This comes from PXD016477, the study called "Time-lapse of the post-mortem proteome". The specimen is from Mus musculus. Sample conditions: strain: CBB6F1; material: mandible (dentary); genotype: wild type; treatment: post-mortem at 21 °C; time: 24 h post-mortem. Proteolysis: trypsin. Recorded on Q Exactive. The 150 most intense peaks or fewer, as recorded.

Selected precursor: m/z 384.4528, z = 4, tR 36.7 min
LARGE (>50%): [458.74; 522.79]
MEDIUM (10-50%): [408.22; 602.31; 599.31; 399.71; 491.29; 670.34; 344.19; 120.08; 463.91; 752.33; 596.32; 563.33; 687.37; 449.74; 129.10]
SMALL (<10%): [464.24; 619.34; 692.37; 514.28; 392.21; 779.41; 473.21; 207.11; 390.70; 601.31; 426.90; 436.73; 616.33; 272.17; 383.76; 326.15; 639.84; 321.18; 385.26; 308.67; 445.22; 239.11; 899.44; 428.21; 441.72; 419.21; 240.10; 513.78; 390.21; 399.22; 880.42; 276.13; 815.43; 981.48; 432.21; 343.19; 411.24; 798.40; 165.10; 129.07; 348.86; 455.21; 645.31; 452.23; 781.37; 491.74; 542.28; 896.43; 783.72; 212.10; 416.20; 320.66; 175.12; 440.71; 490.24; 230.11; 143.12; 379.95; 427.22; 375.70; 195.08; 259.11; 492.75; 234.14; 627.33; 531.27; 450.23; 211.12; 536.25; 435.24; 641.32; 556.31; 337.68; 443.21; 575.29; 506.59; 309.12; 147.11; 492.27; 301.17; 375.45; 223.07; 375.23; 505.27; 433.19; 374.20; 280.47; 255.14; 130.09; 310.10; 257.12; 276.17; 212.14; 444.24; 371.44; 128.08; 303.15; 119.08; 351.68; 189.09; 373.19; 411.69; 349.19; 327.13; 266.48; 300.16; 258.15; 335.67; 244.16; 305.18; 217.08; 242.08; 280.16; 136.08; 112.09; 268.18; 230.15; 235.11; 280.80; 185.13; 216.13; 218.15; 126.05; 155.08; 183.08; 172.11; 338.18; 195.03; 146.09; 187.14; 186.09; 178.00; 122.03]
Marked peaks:
175.12: y1
272.17: y2
280.16: y4^2+
616.33: y5
308.67: y5^2+
687.37: y6
344.19: y6^2+
815.43: y7
408.22: y7^2+
458.74: y8^2+
522.79: y9^2+
348.86: y9^3+
596.32: y10^2+
639.84: y11^2+
426.90: y11^3+
257.12: b2
255.14: y2-17
411.24: y3-17
542.28: y4-17
599.31: y5-17
300.16: y5-17^2+
670.34: y6-17
335.67: y6-17^2+
798.40: y7-17
399.71: y7-17^2+
899.44: y8-17
449.74: y8-18^2+
450.23: y8-17^2+
513.78: y9-18^2+
514.28: y9-17^2+
239.11: b2-18
240.10: b2-17
326.15: b3-18
601.31: b5-18
351.68: b6-18^2+
416.20: b7-17^2+
379.95: prec-18^4+
129.07: int(AG)
207.11: int(SF-28)
212.10: int(TQ-18)
212.14: int(KT-18)
230.11: int(TQ)
230.15: int(KT)
235.11: int(SF)
112.09: immonium R-17
120.08: immonium F
Rank 1: QQSFKTQAGMRPR (confident)
Modified residues: none
Calculated mass: 1533.7834 Da
Error: -0.9 ppm
Share of listed intensity explained: 58%
Cleavages seen: 10 of 12
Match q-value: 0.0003
Protein: Collagen alpha-1(XII) chain (Col12a1, Q60847)
Taxon: Mus musculus
Measured neutral mass: 1533.782 Da
Residues whose order the peaks leave open: M10-R11